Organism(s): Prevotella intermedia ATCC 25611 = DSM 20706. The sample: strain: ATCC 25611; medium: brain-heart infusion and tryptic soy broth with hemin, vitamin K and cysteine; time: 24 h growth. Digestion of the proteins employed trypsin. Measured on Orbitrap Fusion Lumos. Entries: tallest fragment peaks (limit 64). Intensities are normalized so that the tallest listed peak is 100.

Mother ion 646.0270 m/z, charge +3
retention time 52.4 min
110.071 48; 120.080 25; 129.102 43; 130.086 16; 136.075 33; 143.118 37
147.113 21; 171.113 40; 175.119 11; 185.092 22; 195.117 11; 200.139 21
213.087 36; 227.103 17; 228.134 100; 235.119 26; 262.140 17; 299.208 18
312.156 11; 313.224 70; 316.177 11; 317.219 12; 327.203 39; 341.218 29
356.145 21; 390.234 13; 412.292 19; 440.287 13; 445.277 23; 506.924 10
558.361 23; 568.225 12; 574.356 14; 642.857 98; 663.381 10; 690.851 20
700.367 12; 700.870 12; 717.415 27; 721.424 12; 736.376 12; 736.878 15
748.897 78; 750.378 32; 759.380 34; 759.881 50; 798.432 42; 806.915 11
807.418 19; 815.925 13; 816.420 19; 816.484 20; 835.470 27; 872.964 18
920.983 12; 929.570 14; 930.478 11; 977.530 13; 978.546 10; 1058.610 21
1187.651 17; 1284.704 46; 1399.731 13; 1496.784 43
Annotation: y1 = 147.113 | y2 = 262.140 | y3 = 390.234 | y5 = 574.356 | y6 = 717.415 | y7 = 816.484 | y8 = 929.570 | y9 = 1058.610 | y10 = 1187.651 | y11 = 1284.704 | y11++ = 642.857 | y12 = 1399.731 | y12++ = 700.367 | y13 = 1496.784 | y13++ = 748.897 | y14++ = 798.432 | b2 = 171.113 | b3 = 228.134 | b4 = 341.218 | b5 = 440.287 | y1-H2O = 129.102 | y1-NH3 = 130.086 | a2 = 143.118 | a3 = 200.139 | a4 = 313.224 | a5 = 412.292 | int(PD-CO) = 185.092 | int(PD) = 213.087 | int(PE) = 227.103 | int(VPD) = 312.156 | int(GGIV) = 327.203 | int(PEE) = 356.145 | int(PDPEE) = 568.225 | y12++ iso1 = 700.870
Rank 1: LGGIVPDPEEIVE[+14.0157]ALKDK
Confidence: 0.90
Could also be: none close
Mods: methylation on E13
Elemental formula: C87H146N20O29
Observed mass: 1935.059 Da
Order taken from the database: L1-G2, A14-L15